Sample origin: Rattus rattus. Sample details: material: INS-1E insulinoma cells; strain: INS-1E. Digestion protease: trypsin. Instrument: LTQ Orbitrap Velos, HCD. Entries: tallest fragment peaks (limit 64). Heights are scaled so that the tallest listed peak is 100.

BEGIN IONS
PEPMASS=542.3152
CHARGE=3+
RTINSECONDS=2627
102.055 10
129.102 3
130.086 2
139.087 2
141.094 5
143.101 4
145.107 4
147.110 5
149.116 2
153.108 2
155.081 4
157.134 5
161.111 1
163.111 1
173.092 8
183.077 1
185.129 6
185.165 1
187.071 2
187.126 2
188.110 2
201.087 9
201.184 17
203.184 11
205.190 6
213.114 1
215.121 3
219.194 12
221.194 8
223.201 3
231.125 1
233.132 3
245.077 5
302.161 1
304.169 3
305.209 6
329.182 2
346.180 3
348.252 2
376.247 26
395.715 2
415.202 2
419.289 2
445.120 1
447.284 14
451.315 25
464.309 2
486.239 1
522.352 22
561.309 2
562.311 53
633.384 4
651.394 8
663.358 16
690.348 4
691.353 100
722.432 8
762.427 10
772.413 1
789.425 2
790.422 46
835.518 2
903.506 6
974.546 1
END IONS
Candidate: [iTRAQ8plex]-AADEVLAEAK[iTRAQ8plex], probability 99%
PTMs: an iTRAQ 8-plex tag on the N-terminus and an iTRAQ 8-plex tag on K10
Calculated mass: 1623.9293 Da
Error: -3.4 ppm
Explained intensity: 75%
Bond coverage: 9 of 9
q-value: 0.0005
Assigned peaks:
ion	m/z
y1	451.315
y2	522.352
y3	651.394
y4	722.432
y5	835.518
b1	376.247
b2	447.284
b3	562.311
b4	691.353
b5	790.422
b6	903.506
b7	974.546
y3-H2O	633.384
b5-H2O	772.413
a1	348.252
a2	419.289
a4	663.358
a5	762.427
int(LA-CO)	157.134
int(AE-CO)	173.092
int(AE-H2O)	183.077
int(LA)	185.129
int(AD)	187.071
int(AE)	201.087
int(DE)	245.077
immonium E	102.055
cleaved tag	305.209